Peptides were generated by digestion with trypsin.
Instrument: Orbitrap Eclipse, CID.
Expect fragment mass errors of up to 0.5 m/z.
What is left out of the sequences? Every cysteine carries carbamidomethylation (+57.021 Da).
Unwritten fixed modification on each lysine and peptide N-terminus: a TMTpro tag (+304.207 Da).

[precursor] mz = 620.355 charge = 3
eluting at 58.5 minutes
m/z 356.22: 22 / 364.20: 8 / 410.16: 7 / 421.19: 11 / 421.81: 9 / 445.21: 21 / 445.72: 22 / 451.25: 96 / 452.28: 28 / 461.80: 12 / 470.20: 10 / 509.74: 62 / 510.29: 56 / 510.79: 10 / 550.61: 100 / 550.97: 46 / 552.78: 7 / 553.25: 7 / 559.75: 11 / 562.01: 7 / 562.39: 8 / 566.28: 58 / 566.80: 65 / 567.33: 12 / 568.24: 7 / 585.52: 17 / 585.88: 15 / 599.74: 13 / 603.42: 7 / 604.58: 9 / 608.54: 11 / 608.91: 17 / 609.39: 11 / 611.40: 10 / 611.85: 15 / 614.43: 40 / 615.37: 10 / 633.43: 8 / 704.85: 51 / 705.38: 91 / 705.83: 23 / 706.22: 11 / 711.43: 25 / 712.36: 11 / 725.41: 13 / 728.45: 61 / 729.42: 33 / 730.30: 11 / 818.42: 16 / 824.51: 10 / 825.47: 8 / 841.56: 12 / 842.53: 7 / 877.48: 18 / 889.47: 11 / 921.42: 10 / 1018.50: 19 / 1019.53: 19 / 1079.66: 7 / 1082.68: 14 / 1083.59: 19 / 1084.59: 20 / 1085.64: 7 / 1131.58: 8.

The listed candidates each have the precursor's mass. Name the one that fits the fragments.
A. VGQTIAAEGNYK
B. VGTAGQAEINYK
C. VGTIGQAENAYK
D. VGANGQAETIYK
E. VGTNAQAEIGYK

B, i.e. VGTAGQAEINYK. Matched b and y ions per candidate: 6 for A, 13 for B, 5 for C, 5 for D and 5 for E.

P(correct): 0.99
Identified fragments: 445.72 (b7(2+)), 451.25 (y1), 452.28 (y1 iso1), 509.74 (b8(2+)), 562.39 (b3), 566.80 (b9(2+)), 585.52 (y7(2+)), 633.43 (b4), 704.85 (b11(2+)), 711.43 (y3-NH3), 712.36 (y3-NH3 iso1), 728.45 (y3), 729.42 (y3 iso1), 818.42 (b6), 824.51 (y4-NH3), 841.56 (y4), 842.53 (y4 iso1), 889.47 (b7), 1018.50 (b8), 1131.58 (b9)